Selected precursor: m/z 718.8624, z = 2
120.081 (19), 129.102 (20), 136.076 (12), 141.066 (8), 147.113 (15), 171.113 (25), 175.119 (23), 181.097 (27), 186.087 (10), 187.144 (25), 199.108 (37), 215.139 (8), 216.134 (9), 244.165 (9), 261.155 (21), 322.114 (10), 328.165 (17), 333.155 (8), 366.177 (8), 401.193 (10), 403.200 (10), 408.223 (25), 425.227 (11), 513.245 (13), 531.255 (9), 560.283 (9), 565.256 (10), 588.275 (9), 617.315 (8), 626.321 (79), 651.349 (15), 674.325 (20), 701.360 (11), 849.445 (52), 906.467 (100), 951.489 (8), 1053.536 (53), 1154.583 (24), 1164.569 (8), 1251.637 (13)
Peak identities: 147.113 = y1, 261.155 = y2, 408.223 = y3, 651.349 = y6, 849.445 = y8, 425.227 = y8²⁺, 906.467 = y9, 1053.536 = y10, 1154.583 = y11, 1251.637 = y12, 626.321 = y12²⁺, 186.087 = b3, 531.255 = b6, 588.275 = b7, 129.102 = y1-H2O, 617.315 = y12-H2O²⁺, 366.177 = b5-H2O, 513.245 = b6-H2O, 560.283 = a7, 171.113 = int PT-CO, 181.097 = int PT-H2O, 199.108 = int PT, 403.200 = int PTFG, 120.081 = imm F
Ranked matches:
  GGAPTFGPTGSVFNK (almost certain, 99%)
Modifications: none | Molecular formula: C65H97N17O20 | Precursor mass error: +0.5 ppm | Backbone bonds with an ion: 9 of 14 | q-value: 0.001 | Taxon: Phaffia rhodozyma | Cleavage: one end was not made by the enzyme | Residues whose order the peaks leave open: G1-A3, P8-T9, G10-V12

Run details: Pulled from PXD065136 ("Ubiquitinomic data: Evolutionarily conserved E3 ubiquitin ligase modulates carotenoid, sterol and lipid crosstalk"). Sample: Phaffia rhodozyma. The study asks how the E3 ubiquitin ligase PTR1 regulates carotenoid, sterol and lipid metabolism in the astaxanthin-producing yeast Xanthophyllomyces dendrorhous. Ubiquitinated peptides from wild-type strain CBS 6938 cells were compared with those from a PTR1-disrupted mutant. Conditions of this sample: strain: CBS 6938; genotype: wild type; material: cells; time: 12 h culture; extract: K-ε-GG ubiquitin remnant peptide enrichment. For digestion, trypsin was used. Acquired on Q Exactive HF-X with HCD.